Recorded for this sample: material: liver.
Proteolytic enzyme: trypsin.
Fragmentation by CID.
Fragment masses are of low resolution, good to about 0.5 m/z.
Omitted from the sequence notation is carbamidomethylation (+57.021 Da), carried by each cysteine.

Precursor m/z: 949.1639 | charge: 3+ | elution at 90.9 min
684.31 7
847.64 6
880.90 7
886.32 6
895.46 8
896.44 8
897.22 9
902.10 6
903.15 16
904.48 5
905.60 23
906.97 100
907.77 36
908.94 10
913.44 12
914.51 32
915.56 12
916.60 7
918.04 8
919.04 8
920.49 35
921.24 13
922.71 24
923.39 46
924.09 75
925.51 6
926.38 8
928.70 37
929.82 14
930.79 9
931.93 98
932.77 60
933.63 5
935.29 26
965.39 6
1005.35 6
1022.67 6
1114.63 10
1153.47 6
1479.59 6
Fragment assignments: none
Putative peptide: not identified
Neutral mass: 2844.470 Da